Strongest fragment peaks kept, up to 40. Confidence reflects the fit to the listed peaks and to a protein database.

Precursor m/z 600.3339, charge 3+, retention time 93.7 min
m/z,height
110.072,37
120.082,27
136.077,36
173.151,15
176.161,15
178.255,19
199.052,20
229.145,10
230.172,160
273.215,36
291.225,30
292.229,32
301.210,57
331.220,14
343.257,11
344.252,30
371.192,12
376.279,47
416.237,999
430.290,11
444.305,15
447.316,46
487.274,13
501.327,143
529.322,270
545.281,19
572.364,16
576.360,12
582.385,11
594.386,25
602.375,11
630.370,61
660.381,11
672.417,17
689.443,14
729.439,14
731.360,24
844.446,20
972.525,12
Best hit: [TMT6plex]-DEAWLHELEAK[TMT6plex]
Confidence in the match: probable
Modifications: a TMT 6/10/11-plex tag on the N-terminus and a TMT 6/10/11-plex tag on K11
Theoretical neutral mass: 1797.9667 Da
Precursor error: +7.3 ppm
Intensity explained: 17%
Backbone bonds with an ion: 7 of 10
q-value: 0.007
From protein: Dihydroxy-acid dehydratase (ilvD, B8FU95)
Organism: Desulfitobacterium hafniense
Order taken from the database: D1-A3, H6-E7
Fragment ions: 110.072 Imm-H, 230.172 whole tag, 376.279 y1, 430.290 y2-17, 447.316 y2, 545.281 b3, 576.360 y3, 672.417 y4-17, 689.443 y4, 731.360 b4, 844.446 b5

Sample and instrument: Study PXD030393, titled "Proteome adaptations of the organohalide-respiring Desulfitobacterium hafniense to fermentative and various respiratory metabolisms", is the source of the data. Sampled organism(s): Desulfitobacterium hafniense DCB-2. Sample conditions: strain: DCB-2; material: cells; extract: OFF-Gel peptide fraction; fraction: 02. Peptides were generated by digestion with trypsin. Run on Orbitrap Fusion Lumos, fragmented with HCD.